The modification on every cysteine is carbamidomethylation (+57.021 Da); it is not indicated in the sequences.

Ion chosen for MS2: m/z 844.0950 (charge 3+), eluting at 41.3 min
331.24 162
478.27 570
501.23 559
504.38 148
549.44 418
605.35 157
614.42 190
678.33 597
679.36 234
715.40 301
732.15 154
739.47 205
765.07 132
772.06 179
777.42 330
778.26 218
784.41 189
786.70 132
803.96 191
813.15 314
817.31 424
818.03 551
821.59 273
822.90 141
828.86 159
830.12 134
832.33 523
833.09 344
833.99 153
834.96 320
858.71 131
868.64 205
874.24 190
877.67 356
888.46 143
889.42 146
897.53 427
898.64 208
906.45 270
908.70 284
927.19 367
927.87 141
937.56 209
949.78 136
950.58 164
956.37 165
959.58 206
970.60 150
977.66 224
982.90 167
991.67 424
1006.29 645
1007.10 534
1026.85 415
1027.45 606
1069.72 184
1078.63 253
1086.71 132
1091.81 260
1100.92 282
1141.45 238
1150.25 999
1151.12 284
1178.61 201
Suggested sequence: KDYTLYLPTDELTAEVEAFVGR [confident]
Modifications: none | Elemental formula: C115H176N26O38 | Taxon: Eubacterium limosum
Peaks accounted for: 331.24 (y_3+ +VGR), 478.27 (y_4+ +F), 549.44 (y_5+ +A), 678.33 (y_6+ +E), 777.42 (y_7+ +V), 906.45 (y_8+ +E), 1078.63 (y_10+ +TA), 817.31 (y_15++), 874.24 (y_16++ +L), 784.41 (b_6+), 897.53 (b_7+ +L), 813.15 (b_14++), 877.67 (b_15++ +E), 927.19 (b_16++ +V), 991.67 (b_17++ +E), 1027.45 (b_18++ +A), 1150.25 (b_20++ +FV), 1178.61 (b_21++ +G), 888.46 (y_8-H2O+), 889.42 (y_8-NH3+), 803.96 (b_14-H2O++), 868.64 (b_15-H2O++), 679.36 (y_6+ 13C), 898.64 (b_7+ 13C)

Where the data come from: Taxon: Eubacterium limosum. Anaerobic cultures harvested at OD600 0.45; cryogrinding, RIPA and urea/thiourea lysis, TCA precipitation, trypsin digestion; 2D LC (high-pH C18, 8 fractions, then low-pH C18) on Orbitrap Fusion with CID/ETD ion-trap MS2. Recorded for this sample: strain: ATCC 8486; material: cells; medium: defined medium with 50 mM proline betaine; treatment: growth substrate proline betaine. The digesting enzyme was trypsin. Instrument = Orbitrap Fusion. The fragment scans are low resolution (about ±0.5 m/z).